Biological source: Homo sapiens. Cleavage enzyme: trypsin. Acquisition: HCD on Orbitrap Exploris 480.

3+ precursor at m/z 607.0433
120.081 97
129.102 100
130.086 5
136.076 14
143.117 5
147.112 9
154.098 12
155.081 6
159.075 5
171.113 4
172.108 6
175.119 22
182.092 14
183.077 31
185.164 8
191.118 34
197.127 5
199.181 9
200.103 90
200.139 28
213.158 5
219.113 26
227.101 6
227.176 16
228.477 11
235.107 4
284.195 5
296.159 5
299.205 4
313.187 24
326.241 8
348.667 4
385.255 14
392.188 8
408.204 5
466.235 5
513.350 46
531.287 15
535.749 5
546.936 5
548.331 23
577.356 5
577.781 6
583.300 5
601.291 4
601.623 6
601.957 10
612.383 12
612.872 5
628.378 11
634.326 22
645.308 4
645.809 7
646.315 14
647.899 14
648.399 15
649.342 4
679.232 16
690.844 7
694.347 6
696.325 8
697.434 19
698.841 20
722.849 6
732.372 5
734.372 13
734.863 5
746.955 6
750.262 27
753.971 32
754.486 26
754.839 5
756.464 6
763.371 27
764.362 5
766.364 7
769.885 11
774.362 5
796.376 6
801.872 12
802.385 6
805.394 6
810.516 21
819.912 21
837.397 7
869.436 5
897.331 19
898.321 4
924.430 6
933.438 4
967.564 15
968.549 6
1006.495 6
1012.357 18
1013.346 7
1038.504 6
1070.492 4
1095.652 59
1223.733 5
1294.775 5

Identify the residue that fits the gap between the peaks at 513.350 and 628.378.
Gap of 115.028 observed, consistent with residue mass 115.027 for aspartate (D).

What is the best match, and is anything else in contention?
AQILVAKPELKDPIRK 99%

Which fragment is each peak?
129.102 = y1-H2O; 200.103 = b2; 1095.652 = y9; 513.350 = y4; 753.971 = y13++; 183.077 = b2-NH3; 200.139 = y3-NH3++; 313.187 = b3; 548.331 = y9++; 810.516 = y14++; 697.434 = y12++; 648.399 = y11++ M+1; 647.899 = y11++; 182.092 = b2-H2O; 612.383 = y10++; 628.378 = y5; 147.112 = y1; 326.241 = internal ILV; 756.464 = y6; 172.108 = a2; 130.086 = y1-NH3; 1294.775 = y11; 284.195 = internal LVA; 296.159 = b3-NH3; 1223.733 = y10

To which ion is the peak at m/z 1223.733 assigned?
m/z 1223.733 is labelled y10, which refers to the last 10 residues (KPELKDPIRK), charge 1+.